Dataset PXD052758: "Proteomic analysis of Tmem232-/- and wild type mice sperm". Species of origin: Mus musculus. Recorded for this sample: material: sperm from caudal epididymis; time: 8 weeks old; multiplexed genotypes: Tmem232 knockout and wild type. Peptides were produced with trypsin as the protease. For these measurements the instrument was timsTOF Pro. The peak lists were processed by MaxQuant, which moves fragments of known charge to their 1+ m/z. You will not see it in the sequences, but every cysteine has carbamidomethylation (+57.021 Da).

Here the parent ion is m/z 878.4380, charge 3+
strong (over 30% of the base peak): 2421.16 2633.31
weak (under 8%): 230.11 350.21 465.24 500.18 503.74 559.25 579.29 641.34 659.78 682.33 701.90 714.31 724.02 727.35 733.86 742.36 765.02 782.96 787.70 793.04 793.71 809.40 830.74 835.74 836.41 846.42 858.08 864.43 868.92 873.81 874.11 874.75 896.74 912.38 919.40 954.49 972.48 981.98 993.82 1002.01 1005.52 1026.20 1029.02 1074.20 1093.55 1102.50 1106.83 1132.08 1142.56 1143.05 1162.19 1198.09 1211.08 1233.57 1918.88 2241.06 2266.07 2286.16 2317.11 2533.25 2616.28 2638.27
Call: VIHDNFGIVEGLMTTVHAITATQK with a calcium ion in place of two protons (+37.947 Da) (unlocalised)
Est. probability: 0.40
Assigned peaks: {"y18²⁺": 954.49, "y21²⁺": 1142.56, "y22": 2421.16, "y22²⁺": 1211.08, "b3": 350.21, "b4": 465.24, "b5": 579.29, "y21-H2O": 2266.07, "b21-NH3": 2241.06, "prec": 2633.31}